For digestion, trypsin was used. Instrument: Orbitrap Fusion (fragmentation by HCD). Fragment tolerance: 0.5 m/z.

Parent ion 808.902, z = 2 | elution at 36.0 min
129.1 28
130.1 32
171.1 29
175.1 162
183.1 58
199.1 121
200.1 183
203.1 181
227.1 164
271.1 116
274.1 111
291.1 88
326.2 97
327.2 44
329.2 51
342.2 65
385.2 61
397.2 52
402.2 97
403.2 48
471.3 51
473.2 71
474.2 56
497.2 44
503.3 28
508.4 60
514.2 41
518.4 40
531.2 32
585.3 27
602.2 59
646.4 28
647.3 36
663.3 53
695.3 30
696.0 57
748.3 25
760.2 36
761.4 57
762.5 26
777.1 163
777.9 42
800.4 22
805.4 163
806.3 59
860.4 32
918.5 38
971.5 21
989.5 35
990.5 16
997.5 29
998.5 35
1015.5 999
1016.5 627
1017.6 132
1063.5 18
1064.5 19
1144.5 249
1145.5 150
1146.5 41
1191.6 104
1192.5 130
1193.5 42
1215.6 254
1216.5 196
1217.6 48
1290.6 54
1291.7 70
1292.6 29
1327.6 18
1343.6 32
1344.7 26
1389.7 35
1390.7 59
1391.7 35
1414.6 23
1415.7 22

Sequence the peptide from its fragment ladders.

A precursor at m/z 808.902 with charge 2+ means a neutral mass of 1615.789 Da.

y ions read from the C-terminal end; the starting point is water plus a proton (19.018):
y(n) 518.4: +499.4 = a gap (residues unknown)
y(n) 647.3: +128.9 = E
y(n) 748.3: +101.0 = T
y(n) 805.4: +57.1 = G
y(n) 918.5: +113.1 = L/I
y(n) 1015.5: +97.0 = P
y(n) 1144.5: +129.0 = E
y(n) 1215.6: +71.1 = A
y(n) 1343.6: +128.0 = K/Q
MH+ - last y ion: 273.2 = possibly S + W (order not shown)

Starting from a proton (1.007), the b series reads from the N-terminus:
b2 203.1: +202.1 = possibly A + M, or C + V, or D + S, or T + T (order not shown)
b3 274.1: +71.0 = A
b4 402.2: +128.1 = K/Q
b5 473.2: +71.0 = A
b6 602.2: +129.0 = E

These steps get as far as [gap 202.1]A(K/Q)AEPLGTE[gap 499.4], leaving the gaps open. Mass does not tell L from I, so L stands for either.

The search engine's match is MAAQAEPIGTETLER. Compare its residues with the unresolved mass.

- MA: calculated 202.078, observed 202.1
- TLER: calculated 499.275, observed 499.4
Whole peptide: calculated 1615.788 Da, measured 1615.789.

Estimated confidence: 99%
Explained peaks: 175.1 (y1 or a2) | 203.1 (b2) | 274.1 (b3) | 385.2 (b4-NH3) | 402.2 (b4) | 473.2 (b5) | 508.4 (y9²⁺) | 518.4 (y4) | 585.3 (b6-NH3) | 602.2 (b6) | 647.3 (y5) | 748.3 (y6) | 805.4 (y7) | 806.3 (y7 iso1) | 918.5 (y8) | 997.5 (y9-H2O) | 998.5 (y9-NH3) | 1015.5 (y9) | 1016.5 (y9 iso1) | 1144.5 (y10) | 1145.5 (y10 iso1) | 1215.6 (y11) | 1216.5 (y11 iso1) | 1343.6 (y12) | 1344.7 (y12 iso1)